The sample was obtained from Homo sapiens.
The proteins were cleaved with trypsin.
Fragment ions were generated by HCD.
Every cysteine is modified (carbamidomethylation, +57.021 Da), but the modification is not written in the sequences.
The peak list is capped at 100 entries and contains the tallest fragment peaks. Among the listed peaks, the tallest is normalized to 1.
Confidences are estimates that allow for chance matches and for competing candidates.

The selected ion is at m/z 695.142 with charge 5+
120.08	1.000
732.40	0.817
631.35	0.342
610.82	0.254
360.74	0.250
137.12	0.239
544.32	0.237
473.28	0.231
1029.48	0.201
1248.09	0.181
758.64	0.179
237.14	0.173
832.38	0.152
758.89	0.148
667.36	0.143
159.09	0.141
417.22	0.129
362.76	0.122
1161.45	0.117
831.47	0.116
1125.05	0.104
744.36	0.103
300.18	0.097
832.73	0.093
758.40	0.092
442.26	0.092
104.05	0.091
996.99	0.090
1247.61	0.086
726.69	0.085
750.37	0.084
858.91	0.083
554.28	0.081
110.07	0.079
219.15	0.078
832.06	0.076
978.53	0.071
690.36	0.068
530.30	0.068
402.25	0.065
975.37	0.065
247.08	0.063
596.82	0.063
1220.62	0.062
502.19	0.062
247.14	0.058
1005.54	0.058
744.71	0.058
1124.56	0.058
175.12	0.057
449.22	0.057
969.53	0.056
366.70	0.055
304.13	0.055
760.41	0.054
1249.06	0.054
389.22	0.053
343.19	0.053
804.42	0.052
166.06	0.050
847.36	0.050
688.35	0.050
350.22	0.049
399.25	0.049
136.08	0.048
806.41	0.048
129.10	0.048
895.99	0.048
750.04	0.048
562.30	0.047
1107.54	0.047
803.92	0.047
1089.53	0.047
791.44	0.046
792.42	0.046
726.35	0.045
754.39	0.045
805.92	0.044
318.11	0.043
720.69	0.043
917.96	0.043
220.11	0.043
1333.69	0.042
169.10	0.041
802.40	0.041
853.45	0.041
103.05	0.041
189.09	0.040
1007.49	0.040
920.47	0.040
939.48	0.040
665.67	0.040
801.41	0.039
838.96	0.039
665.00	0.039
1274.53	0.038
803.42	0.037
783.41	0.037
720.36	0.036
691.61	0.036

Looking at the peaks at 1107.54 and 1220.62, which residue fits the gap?
A residue mass of 113.08, that of leucine or isoleucine (L/I), matches the observed gap of 113.08.

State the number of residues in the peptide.
32 residues.

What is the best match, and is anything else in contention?
VHLAEKGDGAELIWDKDDPSAMDFVTSAANLR, probability 90%

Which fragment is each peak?
- 104.05: immonium M
- 110.07: immonium H
- 120.08: immonium F
- 159.09: immonium W
- 175.12: y1
- 189.09: int(TS)
- 219.15: int(FV-28)
- 237.14: b2
- 247.08: int(MD)
- 247.14: int(FV)
- 318.11: int(AMD)
- 350.22: b3
- 366.70: y7(2+)
- 402.25: y3
- 417.22: b8-17(2+)
- 473.28: y4
- 502.19: int(PSAMD)
- 544.32: y5
- 554.28: b11(2+)
- 610.82: b12(2+)
- 631.35: y6
- 665.00: b18(3+)
- 667.36: b13(2+)
- 726.35: b20(3+)
- 726.69: b20(3+) M+1
- 732.40: y7
- 750.04: b21(3+)
- 750.37: b21(3+) M+1
- 760.41: b14(2+)
- 831.47: y8
- 832.06: b23(3+)
- 939.48: b17(2+)
- 978.53: y9
- 996.99: b18(2+)
- 1089.53: b11-18
- 1107.54: b11
- 1124.56: b21(2+)
- 1220.62: b12
- 1247.61: y22(2+)

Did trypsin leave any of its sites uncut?
2 missed, following K6 and K16.